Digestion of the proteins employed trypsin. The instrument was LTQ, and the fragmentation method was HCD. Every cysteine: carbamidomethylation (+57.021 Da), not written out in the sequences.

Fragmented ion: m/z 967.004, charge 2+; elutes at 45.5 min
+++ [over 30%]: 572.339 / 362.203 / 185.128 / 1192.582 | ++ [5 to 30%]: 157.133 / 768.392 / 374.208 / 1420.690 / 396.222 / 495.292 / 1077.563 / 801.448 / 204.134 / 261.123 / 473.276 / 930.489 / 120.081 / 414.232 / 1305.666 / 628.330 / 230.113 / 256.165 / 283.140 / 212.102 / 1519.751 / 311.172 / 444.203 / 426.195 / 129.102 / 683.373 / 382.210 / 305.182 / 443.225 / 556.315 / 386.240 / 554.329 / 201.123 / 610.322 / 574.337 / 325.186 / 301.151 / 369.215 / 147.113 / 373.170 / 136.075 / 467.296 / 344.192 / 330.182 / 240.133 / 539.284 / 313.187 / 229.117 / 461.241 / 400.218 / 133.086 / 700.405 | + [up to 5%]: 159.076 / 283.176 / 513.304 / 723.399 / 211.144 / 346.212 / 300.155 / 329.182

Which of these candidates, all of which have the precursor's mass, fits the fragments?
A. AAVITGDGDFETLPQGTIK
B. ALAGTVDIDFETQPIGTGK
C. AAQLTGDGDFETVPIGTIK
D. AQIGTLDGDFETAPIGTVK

B, namely ALAGTVDIDFETQPIGTGK. For the b and y ions, the match counts are 5 for A, 20 for B, 2 for C and 2 for D.

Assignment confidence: 99%
Annotated peaks: 120.081: imm. F | 129.102: y1-H2O | 147.113: y1 | 157.133: a2 | 159.076: internal-GT | 185.128: b2 | 201.123: internal-TV | 204.134: y2 | 211.144: internal-PI | 212.102: internal-TQ-H2O | 229.117: internal-DI | 230.113: internal-TQ | 256.165: b3 | 305.182: y3 | 313.187: b4 | 329.182: internal-AGTV | 344.192: y4-H2O | 362.203: y4 | 369.215: internal-PIGT | 373.170: internal-GTVD | 386.240: a5 | 396.222: b5-H2O | 414.232: b5 | 495.292: b6-H2O | 513.304: b6 | 539.284: y10^2 | 554.329: y6-H2O | 572.339: y6 | 610.322: b7-H2O | 628.330: b7 | 683.373: y7-NH3 | 700.405: y7 | 723.399: b8-H2O | 801.448: y8 | 930.489: y9 | 1077.563: y10 | 1192.582: y11 | 1305.666: y12 | 1420.690: y13 | 1519.751: y14